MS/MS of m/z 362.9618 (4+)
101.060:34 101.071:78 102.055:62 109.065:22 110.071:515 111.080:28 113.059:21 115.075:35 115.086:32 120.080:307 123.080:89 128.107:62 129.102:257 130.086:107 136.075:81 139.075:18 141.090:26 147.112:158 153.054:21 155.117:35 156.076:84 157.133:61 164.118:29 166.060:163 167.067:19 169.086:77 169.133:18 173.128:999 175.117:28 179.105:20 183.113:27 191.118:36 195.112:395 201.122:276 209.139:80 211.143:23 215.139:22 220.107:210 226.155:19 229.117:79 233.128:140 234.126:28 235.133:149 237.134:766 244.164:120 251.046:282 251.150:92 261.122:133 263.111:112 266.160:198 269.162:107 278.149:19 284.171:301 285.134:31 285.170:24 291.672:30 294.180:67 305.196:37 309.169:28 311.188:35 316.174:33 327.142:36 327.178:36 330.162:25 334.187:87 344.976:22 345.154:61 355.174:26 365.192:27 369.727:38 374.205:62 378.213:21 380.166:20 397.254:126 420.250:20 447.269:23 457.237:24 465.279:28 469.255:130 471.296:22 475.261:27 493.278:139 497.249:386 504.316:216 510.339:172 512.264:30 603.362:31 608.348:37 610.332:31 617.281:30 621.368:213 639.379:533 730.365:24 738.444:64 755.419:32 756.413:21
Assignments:
147.112 y1+
284.171 y2+
397.254 y3+
510.339 y4+
639.379 y5+
738.444 y6+
369.727 y6++
420.250 y7++
237.134 b2+
334.187 b3+
497.249 b4+
610.332 b5+
129.102 y1-H2O+
130.086 y1-NH3+
266.160 y2-H2O+
621.368 y5-H2O+
311.188 y5-H2O++
316.174 b3-H2O+
209.139 a2+
469.255 a4+
330.162 int TVE
374.205 int PYI
493.278 int ELLH
102.055 Imm-E
110.071 Imm-H
136.075 Imm-Y
Assignment: VHPYITVELLHK (confidence 0.99)
Modified residues: none
Formula: C69H109N17O17
Monoisotopic mass: 1447.8187 Da
Error: -0.4 ppm
Matched intensity: 45%
Bond coverage: 10 of 11
Organism: Saccharomyces cerevisiae

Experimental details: The sample under study is from Saccharomyces cerevisiae. Conditions of this sample: material: whole cell lysate, affinity pulldown eluate; medium: YPD; time: mid-exponential phase. Digest: trypsin. Acquisition instrument: Q Exactive.